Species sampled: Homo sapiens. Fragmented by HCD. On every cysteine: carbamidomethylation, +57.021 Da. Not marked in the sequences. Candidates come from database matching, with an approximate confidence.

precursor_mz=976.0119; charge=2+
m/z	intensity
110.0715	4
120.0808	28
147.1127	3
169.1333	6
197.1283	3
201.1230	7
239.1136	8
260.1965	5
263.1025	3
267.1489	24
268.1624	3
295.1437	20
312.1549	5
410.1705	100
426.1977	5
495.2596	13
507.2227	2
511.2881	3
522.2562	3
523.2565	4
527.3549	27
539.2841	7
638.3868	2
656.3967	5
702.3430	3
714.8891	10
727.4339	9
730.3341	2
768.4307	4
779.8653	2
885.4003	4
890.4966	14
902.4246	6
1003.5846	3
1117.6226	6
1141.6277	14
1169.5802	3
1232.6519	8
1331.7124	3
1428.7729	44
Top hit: FFDIPVDNLYAEPAVLK
Confidence: 99%
Formula: C94H139N19O26 | Calculated monoisotopic mass: 1950.0139 Da | Error: -2.4 ppm | Backbone bonds with an ion: 13 of 16 | Protein match: Ribose-phosphate pyrophosphokinase 1 (PRPS1, P60891) | Organism: Homo sapiens | Measured neutral mass: 1950.009 Da | Stretches of unproven order: P13-V15
Peak annotations:
- imm F, 120.0808
- y1, 147.1127
- internal-PV-CO, 169.1333
- internal-PV, 197.1283
- y2, 260.1965
- internal-FD, 263.1025
- a2, 267.1489
- b2, 295.1437
- internal-PVD, 312.1549
- b3, 410.1705
- internal-PVDN, 426.1977
- a4, 495.2596
- b4, 523.2565
- y5, 527.3549
- internal-PVDNL, 539.2841
- y6-H2O, 638.3868
- y6, 656.3967
- internal-PVDNLY, 702.3430
- y13²⁺, 714.8891
- y7, 727.4339
- y8, 890.4966
- y9, 1003.5846
- y10, 1117.6226
- y11, 1232.6519
- y12, 1331.7124
- y13, 1428.7729